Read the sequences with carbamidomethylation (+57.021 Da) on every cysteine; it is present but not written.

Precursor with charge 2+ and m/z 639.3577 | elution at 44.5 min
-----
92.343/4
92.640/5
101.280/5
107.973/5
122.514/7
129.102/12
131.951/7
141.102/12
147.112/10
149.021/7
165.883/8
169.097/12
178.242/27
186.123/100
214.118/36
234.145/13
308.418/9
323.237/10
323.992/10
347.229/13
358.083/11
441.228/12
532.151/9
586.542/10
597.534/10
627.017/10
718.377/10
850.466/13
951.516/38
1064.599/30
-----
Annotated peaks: 129.102 -> y1-H2O, 147.112 -> y1, 186.123 -> a2, 214.118 -> b2, 234.145 -> y2, 347.229 -> y3, 850.466 -> y7, 951.516 -> y8, 1064.599 -> y9
Interpretation: NVLTDW[Trp->Kynurenin]VVISK 85%
PTMs: oxidation to kynurenine on W6
Formula: C58H96N14O18
Precursor error: -1.5 ppm
Matched intensity: 57%
Bond coverage: 6 of 10
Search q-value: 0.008

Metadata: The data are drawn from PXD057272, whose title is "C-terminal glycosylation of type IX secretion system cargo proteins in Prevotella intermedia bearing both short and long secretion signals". Sample from Prevotella intermedia ATCC 25611 = DSM 20706. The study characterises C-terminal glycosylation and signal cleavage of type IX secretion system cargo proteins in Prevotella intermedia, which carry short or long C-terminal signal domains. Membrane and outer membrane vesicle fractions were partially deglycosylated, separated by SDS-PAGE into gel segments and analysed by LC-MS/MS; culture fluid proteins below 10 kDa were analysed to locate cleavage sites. Digestion protease: trypsin. Run on Orbitrap Fusion Lumos.